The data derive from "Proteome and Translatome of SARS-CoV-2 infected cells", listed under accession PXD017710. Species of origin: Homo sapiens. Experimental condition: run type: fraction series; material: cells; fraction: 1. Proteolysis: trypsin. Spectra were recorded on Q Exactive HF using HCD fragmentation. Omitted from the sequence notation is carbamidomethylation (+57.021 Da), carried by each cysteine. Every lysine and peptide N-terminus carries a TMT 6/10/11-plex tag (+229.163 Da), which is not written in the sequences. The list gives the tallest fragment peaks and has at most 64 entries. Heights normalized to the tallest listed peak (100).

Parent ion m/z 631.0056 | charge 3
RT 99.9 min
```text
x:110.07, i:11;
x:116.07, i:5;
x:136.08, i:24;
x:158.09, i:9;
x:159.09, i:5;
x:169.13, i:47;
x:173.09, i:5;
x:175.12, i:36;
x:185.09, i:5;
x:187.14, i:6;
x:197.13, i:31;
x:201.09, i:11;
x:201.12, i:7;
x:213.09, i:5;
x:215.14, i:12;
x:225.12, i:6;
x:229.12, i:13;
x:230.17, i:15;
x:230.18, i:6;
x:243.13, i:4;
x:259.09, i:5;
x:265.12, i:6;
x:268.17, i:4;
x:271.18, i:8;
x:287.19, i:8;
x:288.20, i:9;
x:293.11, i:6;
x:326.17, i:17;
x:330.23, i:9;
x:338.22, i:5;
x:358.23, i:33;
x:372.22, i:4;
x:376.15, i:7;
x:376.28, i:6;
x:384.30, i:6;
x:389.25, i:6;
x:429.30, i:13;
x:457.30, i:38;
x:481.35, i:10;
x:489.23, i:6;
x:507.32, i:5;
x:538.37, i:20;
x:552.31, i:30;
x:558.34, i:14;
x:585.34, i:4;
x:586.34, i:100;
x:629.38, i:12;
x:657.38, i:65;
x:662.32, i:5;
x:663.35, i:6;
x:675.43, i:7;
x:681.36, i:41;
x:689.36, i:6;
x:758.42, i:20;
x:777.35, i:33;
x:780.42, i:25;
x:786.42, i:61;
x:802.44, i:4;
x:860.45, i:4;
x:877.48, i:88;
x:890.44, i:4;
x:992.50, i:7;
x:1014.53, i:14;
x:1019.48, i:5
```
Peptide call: GAVEAELDPVEYTLR
Reliability: almost certain, 99%
PTMs: only the fixed ones; Molecular formula: C81[13C]4H136N19[15N]O28; Explained intensity: 85%; Bond coverage: 14 of 14; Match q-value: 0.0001; Source protein: Ribonuclease P protein subunit p20 (POP7, O75817); Residues: 9-23; Neutral mass: 1889.995 Da; Order taken from the database: none
Labelled peaks:
```text
x:110.07, i:11, ann:unassigned;
x:116.07, i:5, ann:unassigned;
x:136.08, i:24, ann:imm. Y;
x:158.09, i:9, ann:y1-NH3+;
x:159.09, i:5, ann:unassigned;
x:169.13, i:47, ann:int(PV-CO);
x:173.09, i:5, ann:int(EA-CO);
x:175.12, i:36, ann:y1+;
x:185.09, i:5, ann:int(DP-CO);
x:187.14, i:6, ann:int(TL-CO);
x:197.13, i:31, ann:int(PV);
x:201.09, i:11, ann:int(EA);
x:201.12, i:7, ann:int(VE-CO);
x:213.09, i:5, ann:int(DP);
x:215.14, i:12, ann:int(TL);
x:225.12, i:6, ann:int(EL-H2O);
x:229.12, i:13, ann:int(VE);
x:230.17, i:15, ann:whole tag;
x:230.18, i:6, ann:unassigned;
x:243.13, i:4, ann:int(EL);
x:259.09, i:5, ann:unassigned;
x:265.12, i:6, ann:int(YT);
x:268.17, i:4, ann:unassigned;
x:271.18, i:8, ann:y2-NH3+;
x:287.19, i:8, ann:b1+;
x:288.20, i:9, ann:y2+;
x:293.11, i:6, ann:int(EY);
x:326.17, i:17, ann:int(LDP);
x:330.23, i:9, ann:a2+;
x:338.22, i:5, ann:unassigned;
x:358.23, i:33, ann:b2+;
x:372.22, i:4, ann:y3-NH3+;
x:376.15, i:7, ann:unassigned;
x:376.28, i:6, ann:unassigned;
x:384.30, i:6, ann:unassigned;
x:389.25, i:6, ann:y3+;
x:429.30, i:13, ann:a3+;
x:457.30, i:38, ann:b3+;
x:481.35, i:10, ann:unassigned;
x:489.23, i:6, ann:int(PVEY);
x:507.32, i:5, ann:unassigned;
x:538.37, i:20, ann:unassigned;
x:552.31, i:30, ann:y4+;
x:558.34, i:14, ann:a4+;
x:585.34, i:4, ann:unassigned;
x:586.34, i:100, ann:b4+;
x:629.38, i:12, ann:a5+;
x:657.38, i:65, ann:b5+;
x:662.32, i:5, ann:unassigned;
x:663.35, i:6, ann:y5-H2O+;
x:675.43, i:7, ann:unassigned;
x:681.36, i:41, ann:y5+;
x:689.36, i:6, ann:unassigned;
x:758.42, i:20, ann:a6+;
x:777.35, i:33, ann:unassigned;
x:780.42, i:25, ann:y6+;
x:786.42, i:61, ann:b6+;
x:802.44, i:4, ann:unassigned;
x:860.45, i:4, ann:y7-NH3+;
x:877.48, i:88, ann:y7+;
x:890.44, i:4, ann:unassigned;
x:992.50, i:7, ann:y8+;
x:1014.53, i:14, ann:b8+;
x:1019.48, i:5, ann:unassigned
```